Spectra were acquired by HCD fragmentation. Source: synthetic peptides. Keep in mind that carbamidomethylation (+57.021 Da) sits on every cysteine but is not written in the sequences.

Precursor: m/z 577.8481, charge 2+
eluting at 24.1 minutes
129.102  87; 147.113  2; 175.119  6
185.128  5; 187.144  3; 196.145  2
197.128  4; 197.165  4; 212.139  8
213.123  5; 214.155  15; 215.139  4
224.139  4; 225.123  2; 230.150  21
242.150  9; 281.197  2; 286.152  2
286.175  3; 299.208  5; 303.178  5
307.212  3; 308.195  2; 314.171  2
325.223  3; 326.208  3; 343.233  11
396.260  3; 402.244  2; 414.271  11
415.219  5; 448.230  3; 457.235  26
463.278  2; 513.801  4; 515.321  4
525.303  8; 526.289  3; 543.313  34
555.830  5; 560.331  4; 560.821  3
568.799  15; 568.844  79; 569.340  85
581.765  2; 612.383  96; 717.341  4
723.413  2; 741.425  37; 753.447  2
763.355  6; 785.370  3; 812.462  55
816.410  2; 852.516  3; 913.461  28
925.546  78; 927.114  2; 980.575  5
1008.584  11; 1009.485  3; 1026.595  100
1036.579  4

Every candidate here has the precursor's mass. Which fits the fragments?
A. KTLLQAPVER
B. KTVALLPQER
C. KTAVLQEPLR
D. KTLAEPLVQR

Choice D (KTLAEPLVQR).

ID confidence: almost certain
Labelled peaks:
- y9, 1026.60
- y5, 612.38
- precursor-17^2, 569.34
- precursor-18^2, 568.84
- y8, 925.55
- y7, 812.46
- y6, 741.43
- b5, 543.31
- b2, 230.15
- b4, 414.27
- y9-18, 1008.58
- b3, 343.23
- b2-18, 212.14
- b5-18, 525.30
- y1, 175.12
- y2, 303.18
- b2-17, 213.12
- b9, 980.58
- internal TLAE, 415.22
- internal LA, 185.13
- a5, 515.32
- internal TL, 215.14
- y9^2, 513.80
- internal TL-18, 197.13
- internal TL-28, 187.14
- b8, 852.52
- b3-18, 325.22
- b4-18, 396.26
- b5-17, 526.29
- internal TLA, 286.18
- b3-17, 326.21
- y3, 402.24
- y6-18, 723.41
- b7, 753.45
- y8^2, 463.28
- internal LAE, 314.17
- y2-17, 286.15